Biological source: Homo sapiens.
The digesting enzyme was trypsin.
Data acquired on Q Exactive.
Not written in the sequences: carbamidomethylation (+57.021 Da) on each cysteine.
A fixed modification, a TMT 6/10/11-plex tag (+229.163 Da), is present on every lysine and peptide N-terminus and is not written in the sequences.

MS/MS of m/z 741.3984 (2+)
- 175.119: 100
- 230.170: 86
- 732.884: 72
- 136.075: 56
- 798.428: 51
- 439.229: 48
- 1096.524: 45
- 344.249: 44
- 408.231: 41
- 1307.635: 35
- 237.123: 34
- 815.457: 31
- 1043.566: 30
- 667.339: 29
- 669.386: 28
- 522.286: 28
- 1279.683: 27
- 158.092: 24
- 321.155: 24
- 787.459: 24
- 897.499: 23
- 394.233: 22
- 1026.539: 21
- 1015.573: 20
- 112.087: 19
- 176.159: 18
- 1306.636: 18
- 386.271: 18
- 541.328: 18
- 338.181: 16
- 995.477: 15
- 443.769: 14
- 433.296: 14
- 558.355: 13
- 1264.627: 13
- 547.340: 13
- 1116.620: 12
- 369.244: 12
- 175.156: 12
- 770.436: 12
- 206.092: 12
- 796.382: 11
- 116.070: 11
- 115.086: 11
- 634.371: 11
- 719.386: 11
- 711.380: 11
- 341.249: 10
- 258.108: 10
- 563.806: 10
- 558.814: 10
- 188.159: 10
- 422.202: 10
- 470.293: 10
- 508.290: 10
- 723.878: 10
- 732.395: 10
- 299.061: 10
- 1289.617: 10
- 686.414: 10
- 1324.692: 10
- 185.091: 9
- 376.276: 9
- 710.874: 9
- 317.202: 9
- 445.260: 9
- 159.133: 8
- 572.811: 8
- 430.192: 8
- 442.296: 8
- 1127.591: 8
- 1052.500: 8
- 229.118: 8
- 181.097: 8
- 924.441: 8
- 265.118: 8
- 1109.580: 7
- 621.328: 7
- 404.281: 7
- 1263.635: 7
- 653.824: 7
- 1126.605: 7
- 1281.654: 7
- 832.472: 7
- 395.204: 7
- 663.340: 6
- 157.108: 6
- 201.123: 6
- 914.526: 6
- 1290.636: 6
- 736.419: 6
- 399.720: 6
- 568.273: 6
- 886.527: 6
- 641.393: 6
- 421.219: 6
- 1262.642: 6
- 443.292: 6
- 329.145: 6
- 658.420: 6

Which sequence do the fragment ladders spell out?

The neutral mass of the precursor (m/z 741.3984, 2+) is 1480.782 Da.

From a start of water plus a proton (19.018), the y ions read from the C-terminal end:
y1 175.119: +156.101 = R
y2 338.181: +163.062 = Y
y3 439.229: +101.048 = T
y4 568.273: +129.044 = E
y5 667.339: +99.066 = V
y6 796.382: +129.043 = E
y7 924.441: +128.059 = Q
y8 995.477: +71.036 = A
y9 1096.524: +101.047 = T
Mass difference, last y ion to MH+: 385.27 = R with the terminal +229.16

Stepping through the b ions from the N-terminus, beginning from a proton (1.007):
b1 386.271: +385.264 = R with the terminal +229.16
b3 558.355: +172.084 = a gap that could be A + T
b4 686.414: +128.059 = Q
b5 815.457: +129.043 = E
b6 914.526: +99.069 = V
b7 1043.566: +129.040 = E
End of the b ladder to MH+ - H2O: 420.21 = an unresolved gap

We match the spectrum to RTAQEVETYR, calculated mass 1480.784 Da.

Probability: 99%
Assigned peaks:
ion	m/z
imm(R-NH3)	112.087
imm(Y)	136.075
y1-H2O	157.108
y1-NH3	158.092
y1	175.119
int EV-CO	201.123
int EV	229.118
intact tag	230.170
int TY-CO	237.123
int QE	258.108
int TY	265.118
y2-NH3	321.155
int AQE	329.145
y2	338.181
b1	386.271
b5-NH3^2+	399.720
b5^2+	408.231
y3-H2O	421.219
y3-NH3	422.202
int TAQE	430.192
y3	439.229
b2-NH3	470.293
b7^2+	522.286
b3-NH3	541.328
b3	558.355
b8-H2O^2+	563.806
y4	568.273
b8^2+	572.811
a4	658.420
y5	667.339
b4-NH3	669.386
b4	686.414
parent-H2O^2+	732.395
parent-NH3^2+	732.884
a5	787.459
y6	796.382
b5-NH3	798.428
b5	815.457
a6	886.527
b6-NH3	897.499
b6	914.526
y7	924.441
y8	995.477
a7	1015.573
b7-NH3	1026.539
b7	1043.566
y9	1096.524
b8-H2O	1126.605
b8-NH3	1127.591